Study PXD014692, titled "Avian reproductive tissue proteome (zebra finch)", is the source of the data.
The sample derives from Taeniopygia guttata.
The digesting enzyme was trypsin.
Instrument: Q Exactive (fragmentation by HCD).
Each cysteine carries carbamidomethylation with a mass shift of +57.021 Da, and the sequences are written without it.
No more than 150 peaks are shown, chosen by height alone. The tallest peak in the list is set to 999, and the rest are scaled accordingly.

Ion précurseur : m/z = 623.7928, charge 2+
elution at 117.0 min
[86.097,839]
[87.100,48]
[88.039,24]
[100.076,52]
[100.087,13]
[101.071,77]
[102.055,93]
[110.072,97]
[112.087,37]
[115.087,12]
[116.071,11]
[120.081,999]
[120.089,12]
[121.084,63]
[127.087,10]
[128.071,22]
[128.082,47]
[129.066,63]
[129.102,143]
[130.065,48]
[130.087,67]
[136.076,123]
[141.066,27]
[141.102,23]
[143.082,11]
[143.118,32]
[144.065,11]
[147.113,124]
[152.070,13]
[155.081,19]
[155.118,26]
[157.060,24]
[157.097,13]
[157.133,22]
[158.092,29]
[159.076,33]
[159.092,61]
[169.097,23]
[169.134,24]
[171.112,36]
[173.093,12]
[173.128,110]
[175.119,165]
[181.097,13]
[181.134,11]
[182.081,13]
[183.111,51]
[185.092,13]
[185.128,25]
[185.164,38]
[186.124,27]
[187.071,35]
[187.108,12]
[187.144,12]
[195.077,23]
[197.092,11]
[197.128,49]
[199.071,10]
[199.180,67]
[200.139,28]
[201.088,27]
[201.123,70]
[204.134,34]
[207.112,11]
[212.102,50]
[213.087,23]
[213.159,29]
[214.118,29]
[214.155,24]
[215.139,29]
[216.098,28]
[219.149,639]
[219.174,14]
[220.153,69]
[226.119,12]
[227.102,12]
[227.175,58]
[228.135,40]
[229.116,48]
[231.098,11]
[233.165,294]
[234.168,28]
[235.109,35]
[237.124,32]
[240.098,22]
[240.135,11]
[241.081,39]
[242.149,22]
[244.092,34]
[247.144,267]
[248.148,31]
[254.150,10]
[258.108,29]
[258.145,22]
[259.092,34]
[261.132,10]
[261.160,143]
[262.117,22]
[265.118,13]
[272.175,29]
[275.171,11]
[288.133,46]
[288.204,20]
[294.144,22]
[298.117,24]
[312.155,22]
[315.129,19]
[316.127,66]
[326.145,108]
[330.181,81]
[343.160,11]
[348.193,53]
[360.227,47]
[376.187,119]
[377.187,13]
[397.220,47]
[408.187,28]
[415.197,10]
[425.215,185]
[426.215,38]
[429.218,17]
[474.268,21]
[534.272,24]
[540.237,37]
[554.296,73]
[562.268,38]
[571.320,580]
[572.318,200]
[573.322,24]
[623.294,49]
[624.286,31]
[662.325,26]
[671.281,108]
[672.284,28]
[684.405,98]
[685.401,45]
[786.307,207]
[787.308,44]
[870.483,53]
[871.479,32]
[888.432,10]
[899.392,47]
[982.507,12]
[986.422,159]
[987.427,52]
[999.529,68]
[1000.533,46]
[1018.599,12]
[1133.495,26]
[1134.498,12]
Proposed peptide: LFSIN[Deamidated]MDYSR
Posterior probability: 0.99
Monoisotopic mass: 1245.5700 Da | Intensity explained: 43% | Bond coverage: 8 of 9 | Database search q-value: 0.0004 | Measured neutral mass: 1245.571 Da | Residues whose order the peaks leave open: Y8-S9
Marked peaks: 175.119 = y1, 425.215 = y3, 540.237 = y4, 671.281 = y5, 786.307 = y6, 899.392 = y7, 986.422 = y8, 1133.495 = y9, 261.160 = b2, 348.193 = b3, 158.092 = y1-NH3, 408.187 = y3-NH3, 330.181 = b3-H2O, 233.165 = a2, 173.128 = internal SI-CO, 183.111 = internal SI-H2O, 201.123 = internal SI, 207.112 = internal FS-CO, 235.109 = internal FS, 86.097 = immonium L/I, 88.039 = immonium D, 112.087 = immonium R-NH3, 120.081 = immonium F, 136.076 = immonium Y, 87.100 = immonium L/I M+1, 121.084 = immonium F M+1, 234.168 = a2 M+1, 426.215 = y3 M+1, 672.284 = y5 M+1, 787.308 = y6 M+1, 987.427 = y8 M+1, 1134.498 = y9 M+1